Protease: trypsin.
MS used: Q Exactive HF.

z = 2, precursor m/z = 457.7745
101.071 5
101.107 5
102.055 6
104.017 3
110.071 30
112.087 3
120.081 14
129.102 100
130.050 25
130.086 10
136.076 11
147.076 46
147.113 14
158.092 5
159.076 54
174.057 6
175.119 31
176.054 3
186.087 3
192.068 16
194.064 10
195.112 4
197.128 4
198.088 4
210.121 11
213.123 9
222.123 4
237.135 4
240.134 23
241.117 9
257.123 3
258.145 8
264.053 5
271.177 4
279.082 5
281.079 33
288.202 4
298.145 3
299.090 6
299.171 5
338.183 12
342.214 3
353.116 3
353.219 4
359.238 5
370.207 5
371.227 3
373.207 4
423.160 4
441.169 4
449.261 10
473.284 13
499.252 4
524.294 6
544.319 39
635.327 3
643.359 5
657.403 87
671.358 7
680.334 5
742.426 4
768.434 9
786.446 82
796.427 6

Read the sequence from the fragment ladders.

Precursor m/z = 457.7745, charge = 2+, neutral mass = 913.534 Da.

y series, reading in from the C-terminus, initial value water plus a proton (19.018):
y1 175.119: +156.101 = R
y2 288.202: +113.083 = L/I
y3 359.238: +71.036 = A
y4 473.284: +114.046 = N
y5 544.319: +71.035 = A
y6 657.403: +113.084 = L/I
y7 786.446: +129.043 = E
Intact peptide (MH+) less the final y ion: 128.10 = K

b-ion ladder, read starting at the N-terminus, from a single proton (1.007):
b2 258.145: +257.138 = perhaps E + K, or R + T (order unknown)
b3 371.227: +113.082 = L/I

Calculated mass 913.535 Da; matched peptide KELANAIR. The mass differences alone cannot distinguish L from I.

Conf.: almost certain, 99%
Annotated peaks:
- y1, 175.119
- y2, 288.202
- y3, 359.238
- y4, 473.284
- y5, 544.319
- y6, 657.403
- y7, 786.446
- b2, 258.145
- b3, 371.227
- y1-17, 158.092
- y2-17, 271.177
- y3-17, 342.214
- y7-18, 768.434
- b2-18, 240.134
- b2-17, 241.117
- b3-18, 353.219
- b4-17^2+, 213.123
- a1, 101.107
- parent-17^2+, 449.261
- int AN, 186.087
- int ANA, 257.123
- int LAN, 299.171
- int LANA, 370.207
- imm. E, 102.055
- imm. R-17, 112.087